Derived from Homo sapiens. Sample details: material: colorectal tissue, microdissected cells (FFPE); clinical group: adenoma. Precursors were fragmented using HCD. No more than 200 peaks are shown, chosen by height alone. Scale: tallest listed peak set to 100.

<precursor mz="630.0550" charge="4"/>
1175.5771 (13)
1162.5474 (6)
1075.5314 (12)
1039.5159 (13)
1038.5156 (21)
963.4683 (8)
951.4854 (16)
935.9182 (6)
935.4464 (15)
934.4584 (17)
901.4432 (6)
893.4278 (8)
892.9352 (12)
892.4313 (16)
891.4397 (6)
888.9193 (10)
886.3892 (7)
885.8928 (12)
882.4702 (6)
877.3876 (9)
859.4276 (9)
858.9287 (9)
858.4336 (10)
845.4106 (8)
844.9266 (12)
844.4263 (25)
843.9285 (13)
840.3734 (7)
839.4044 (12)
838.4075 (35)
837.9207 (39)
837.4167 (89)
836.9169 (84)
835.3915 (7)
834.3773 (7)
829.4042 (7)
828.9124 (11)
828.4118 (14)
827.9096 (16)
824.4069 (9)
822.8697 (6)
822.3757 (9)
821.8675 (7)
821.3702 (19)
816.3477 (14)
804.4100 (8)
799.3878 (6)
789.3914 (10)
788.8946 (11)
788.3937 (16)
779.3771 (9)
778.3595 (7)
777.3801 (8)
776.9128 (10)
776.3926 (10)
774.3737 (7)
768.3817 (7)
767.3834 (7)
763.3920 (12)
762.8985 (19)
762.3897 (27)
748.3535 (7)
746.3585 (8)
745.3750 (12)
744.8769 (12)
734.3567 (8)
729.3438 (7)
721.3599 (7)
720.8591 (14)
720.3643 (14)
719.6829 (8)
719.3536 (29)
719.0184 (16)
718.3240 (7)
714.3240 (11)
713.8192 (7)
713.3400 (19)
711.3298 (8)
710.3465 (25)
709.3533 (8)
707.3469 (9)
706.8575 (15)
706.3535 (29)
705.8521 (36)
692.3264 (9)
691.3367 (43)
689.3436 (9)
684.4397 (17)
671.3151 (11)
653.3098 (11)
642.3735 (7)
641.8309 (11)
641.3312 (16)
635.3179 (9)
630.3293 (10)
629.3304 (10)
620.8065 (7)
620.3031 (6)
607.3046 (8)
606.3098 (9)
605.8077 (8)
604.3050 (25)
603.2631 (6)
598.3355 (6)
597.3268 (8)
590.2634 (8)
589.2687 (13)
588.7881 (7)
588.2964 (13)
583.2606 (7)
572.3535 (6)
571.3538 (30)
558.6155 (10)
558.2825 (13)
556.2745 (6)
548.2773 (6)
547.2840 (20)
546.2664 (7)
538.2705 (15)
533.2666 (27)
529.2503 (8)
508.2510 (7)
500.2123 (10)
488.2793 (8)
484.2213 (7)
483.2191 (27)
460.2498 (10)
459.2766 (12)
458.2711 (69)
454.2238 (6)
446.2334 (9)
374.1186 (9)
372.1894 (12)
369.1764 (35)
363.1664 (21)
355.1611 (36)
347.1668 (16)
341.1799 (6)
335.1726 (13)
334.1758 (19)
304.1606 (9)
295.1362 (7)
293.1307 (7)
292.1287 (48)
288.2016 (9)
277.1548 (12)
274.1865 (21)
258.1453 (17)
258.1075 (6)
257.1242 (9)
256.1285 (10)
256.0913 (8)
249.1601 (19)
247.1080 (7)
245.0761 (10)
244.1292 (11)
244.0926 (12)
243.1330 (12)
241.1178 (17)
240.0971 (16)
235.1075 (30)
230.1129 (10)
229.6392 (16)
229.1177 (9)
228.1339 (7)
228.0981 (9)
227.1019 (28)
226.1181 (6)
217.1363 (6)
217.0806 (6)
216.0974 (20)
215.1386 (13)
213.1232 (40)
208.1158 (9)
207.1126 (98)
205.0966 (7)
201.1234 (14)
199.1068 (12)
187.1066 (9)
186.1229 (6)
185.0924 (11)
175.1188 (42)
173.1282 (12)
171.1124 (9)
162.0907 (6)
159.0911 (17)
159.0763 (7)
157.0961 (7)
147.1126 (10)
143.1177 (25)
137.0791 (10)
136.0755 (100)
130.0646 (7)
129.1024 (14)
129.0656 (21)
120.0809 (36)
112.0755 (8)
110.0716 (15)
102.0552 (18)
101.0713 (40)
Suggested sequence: SFGAPEQQPSALEHSIQYSGEVR (0.99)
Elemental formula: C109H165N31O38
Calculated mass: 2516.1932 Da
Bond coverage: 17 of 22
Order not fixed by the main ion series: S1-F2, P5-E6, L12-E13, G20-E21
Ions assigned:
- 136.08: immonium Y
- 207.11: a2
- 837.42: y15^2 13C
- 836.92: y15^2
- 292.13: b3
- 175.12: y1
- 101.07: immonium Q
- 837.92: y15^2 13C2
- 355.16: int(PEQ)
- 120.08: immonium F
- 838.41: y7
- 235.11: b2
- 719.35: y19^3 13C
- 483.22: int(PEQQ)
- 710.35: y6
- 274.19: y2
- 363.17: b4
- 1038.52: y9
- 547.28: y5
- 821.37: y7-NH3
- 102.06: immonium E
- 934.46: y8-NH3
- 827.91: y15-H2O^2
- 719.02: y19^3
- 892.43: y16-NH3^2
- 347.17: y6-NH3^2
- 788.39: y14^2
- 951.49: y8
- 110.07: immonium H
- 828.41: y15-H2O^2 13C
- 588.30: y10^2
- 1039.52: y9 13C
- 558.28: y15^3
- 1175.58: y10
- 589.27: b6
- 335.17: a4
- 892.94: y16-NH3^2 13C
- 839.40: y7 13C
- 745.38: y13^2 13C
- 744.88: y13^2
- 788.89: y14^2 13C
- 828.91: y15-H2O^2 13C2
- 256.13: int(PSA)
- 558.62: y15^3 13C
- 460.25: y4
- 137.08: immonium Y 13C
- 789.39: y14^2 13C2
- 822.38: y7-NH3 13C
- 635.32: int(PSALEH)
- 208.12: a2 13C
- 692.33: y6-H2O
- 779.38: y14-H2O^2
- 709.35: y12^2
- 719.68: y19^3 13C2
- 484.22: int(PEQQ) 13C
- 293.13: b3 13C
- 226.12: int(GAP)